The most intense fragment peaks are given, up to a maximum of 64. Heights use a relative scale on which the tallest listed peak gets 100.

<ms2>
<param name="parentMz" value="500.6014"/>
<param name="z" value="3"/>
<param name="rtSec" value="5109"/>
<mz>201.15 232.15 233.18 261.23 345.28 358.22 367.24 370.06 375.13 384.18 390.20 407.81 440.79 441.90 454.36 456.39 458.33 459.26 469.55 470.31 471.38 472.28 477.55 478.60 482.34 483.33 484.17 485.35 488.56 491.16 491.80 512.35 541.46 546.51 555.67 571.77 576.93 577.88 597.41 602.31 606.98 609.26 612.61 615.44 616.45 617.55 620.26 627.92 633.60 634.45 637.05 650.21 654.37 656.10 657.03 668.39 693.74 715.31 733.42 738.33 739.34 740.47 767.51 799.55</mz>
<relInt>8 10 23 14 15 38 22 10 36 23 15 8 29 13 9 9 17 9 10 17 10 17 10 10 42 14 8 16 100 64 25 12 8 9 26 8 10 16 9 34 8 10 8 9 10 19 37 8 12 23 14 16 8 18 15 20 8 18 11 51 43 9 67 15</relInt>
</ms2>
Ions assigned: y3 +TNR = 390.20; y4 +T = 491.16; y5 +E = 620.26; y6 +I = 733.42; y6^2+ = 367.24; y8^2+ +T(-h2o)V = 458.33; b3 +M(ox)NL = 375.13; b6 +IPT(-h2o) = 668.39; b7 +V = 767.51; b7^2+ = 384.18; b8^2+ +I = 440.79; b12-H2O^2+ = 654.37; b3-NH3 or y6-H2O^2+ = 358.22
Sequence: M(ox)NLIPT(-h2o)VIETTNR - fairly high
Chemical formula: C64H110N18O21S
Calculated monoisotopic mass: 1498.7814 Da
Mass error: +0.7 ppm
Explained intensity: 31%
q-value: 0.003
Protein: ATP-dependent Clp protease proteolytic subunit (clpP, A6QF76)

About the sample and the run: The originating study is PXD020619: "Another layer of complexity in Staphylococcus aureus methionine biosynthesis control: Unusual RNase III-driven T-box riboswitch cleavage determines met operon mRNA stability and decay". Organism of origin: Staphylococcus aureus subsp. aureus str. Newman. Conditions of this sample: strain: Newman; material: cells; medium: chemically defined medium without methionine; treatment: methionine addition after methionine deprivation; dose: 10 mM methionine; time: 60 min after methionine addition; method: Orbitrap Elite, label-free. Digestion was done with trypsin. Fragmentation technique: CID. Expect fragment mass errors of up to 0.5 m/z.